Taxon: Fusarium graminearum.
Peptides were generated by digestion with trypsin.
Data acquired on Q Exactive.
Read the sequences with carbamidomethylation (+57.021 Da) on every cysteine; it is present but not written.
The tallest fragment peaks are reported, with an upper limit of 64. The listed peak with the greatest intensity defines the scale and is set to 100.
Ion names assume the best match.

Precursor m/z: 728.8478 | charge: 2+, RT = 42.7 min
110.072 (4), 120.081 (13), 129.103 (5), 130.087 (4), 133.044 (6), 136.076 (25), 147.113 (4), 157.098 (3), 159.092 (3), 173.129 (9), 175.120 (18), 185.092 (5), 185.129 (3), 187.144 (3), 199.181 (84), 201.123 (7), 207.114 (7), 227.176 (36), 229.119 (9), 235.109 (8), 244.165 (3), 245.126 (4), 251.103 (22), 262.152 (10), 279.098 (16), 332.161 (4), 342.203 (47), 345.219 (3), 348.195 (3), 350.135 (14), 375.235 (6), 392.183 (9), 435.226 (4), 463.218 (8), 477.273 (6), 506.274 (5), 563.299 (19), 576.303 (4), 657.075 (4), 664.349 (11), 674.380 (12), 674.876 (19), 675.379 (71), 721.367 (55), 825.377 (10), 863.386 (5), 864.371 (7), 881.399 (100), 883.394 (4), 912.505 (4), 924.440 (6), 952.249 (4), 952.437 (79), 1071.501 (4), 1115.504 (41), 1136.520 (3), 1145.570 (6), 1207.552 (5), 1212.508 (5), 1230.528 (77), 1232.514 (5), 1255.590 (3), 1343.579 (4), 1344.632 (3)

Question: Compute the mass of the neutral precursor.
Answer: A neutral mass of 1455.681 Da follows from (m/z − 1.00728) × 2.

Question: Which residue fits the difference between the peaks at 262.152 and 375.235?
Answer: The step is 113.083; leucine or isoleucine (L/I) has residue mass 113.084 and matches it.

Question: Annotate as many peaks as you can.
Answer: 133.04 (immonium C(cam)) | 136.08 (immonium Y) | 173.13 (int. LS-CO) | 175.12 (y1) | 199.18 (a2) | 201.12 (int. LS) | 207.11 (int. YA-CO) | 227.18 (b2) | 229.12 (int. LD) | 235.11 (int. YA) | 245.13 (y2-NH3) | 251.10 (int. DY-CO) | 262.15 (y2) | 279.10 (int. DY) | 342.20 (b3) | 350.14 (int. DYA) | 375.24 (y3) | 392.18 (int. LDY) | 463.22 (int. LDYA) | 506.27 (y4) | 563.30 (y5) | 576.30 (b5) | 664.35 (y6) | 721.37 (y7) | 863.39 (y8-H2O) | 864.37 (y8-NH3) | 881.40 (y8) | 952.44 (y9) | 1115.50 (y10) | 1212.51 (y11-H2O) | 1230.53 (y11)

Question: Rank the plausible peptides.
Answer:
#1 LLDYACGTGMLSR: very high, 99%

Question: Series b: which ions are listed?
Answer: b2, b3 and b5.

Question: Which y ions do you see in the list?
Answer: y1, y2, y3, y4, y5, y6, y7, y8, y9, y10 and y11.

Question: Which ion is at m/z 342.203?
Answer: Peak m/z 342.203 -> b3: the first 3 residues (LLD), charge 1+.